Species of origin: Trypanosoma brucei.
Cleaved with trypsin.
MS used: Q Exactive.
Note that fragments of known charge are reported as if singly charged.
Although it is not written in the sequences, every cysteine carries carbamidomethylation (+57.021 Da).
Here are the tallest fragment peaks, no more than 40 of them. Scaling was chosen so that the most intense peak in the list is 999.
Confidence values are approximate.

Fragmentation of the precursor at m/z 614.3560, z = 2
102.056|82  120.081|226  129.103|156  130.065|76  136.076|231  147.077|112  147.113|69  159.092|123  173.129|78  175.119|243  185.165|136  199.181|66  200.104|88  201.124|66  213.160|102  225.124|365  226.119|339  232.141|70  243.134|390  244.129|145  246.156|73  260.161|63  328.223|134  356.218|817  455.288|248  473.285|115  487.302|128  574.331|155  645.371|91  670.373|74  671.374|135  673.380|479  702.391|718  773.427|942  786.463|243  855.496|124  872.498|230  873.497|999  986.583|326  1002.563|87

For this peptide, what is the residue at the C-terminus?
Residue: arginine (R).

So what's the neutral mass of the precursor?
First m/z − 1.00728, then × 2: 1226.697 Da.

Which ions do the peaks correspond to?
175.119: y1
232.141: y2
473.285: y5
574.331: y6
645.371: y7
702.391: y8
773.427: y9
872.498: y10
243.134: b2
356.218: b3
455.288: b4
225.124: b2-H2O
102.056: a1
328.223: a3
185.165: int. LV-CO
200.104: int. AGA
213.160: int. LV

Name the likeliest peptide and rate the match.
[Acetyl]-SLLVAGATGAIGR
Conf.: 99%